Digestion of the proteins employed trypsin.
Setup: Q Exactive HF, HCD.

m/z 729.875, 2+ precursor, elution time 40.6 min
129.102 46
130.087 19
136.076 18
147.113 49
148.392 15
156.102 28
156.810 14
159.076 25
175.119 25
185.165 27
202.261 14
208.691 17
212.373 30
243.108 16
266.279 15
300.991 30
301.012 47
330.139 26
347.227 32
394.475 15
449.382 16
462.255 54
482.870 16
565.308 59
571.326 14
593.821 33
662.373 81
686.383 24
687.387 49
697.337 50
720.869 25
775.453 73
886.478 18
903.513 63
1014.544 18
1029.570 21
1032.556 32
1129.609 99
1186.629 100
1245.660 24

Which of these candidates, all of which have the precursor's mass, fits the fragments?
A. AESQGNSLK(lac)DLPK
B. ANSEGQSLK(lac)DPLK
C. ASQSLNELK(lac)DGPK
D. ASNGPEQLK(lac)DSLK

D. Tally of matched b and y ions: 1 for A, 3 for B, 2 for C and 13 for D.

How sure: 0.90
Labelled peaks: 129.10: y(1)-H2O | 130.09: y(1)-NH3 | 147.11: y(1) | 159.08: b(2) | 330.14: b(4) | 347.23: y(3) | 462.26: y(4) | 565.31: y(9)++ | 593.82: y(10)++ | 662.37: y(5) | 720.87: p-H2O++ | 775.45: y(6) | 886.48: y(7)-NH3 | 903.51: y(7) | 1014.54: y(8)-H2O | 1032.56: y(8) | 1129.61: y(9) | 1186.63: y(10)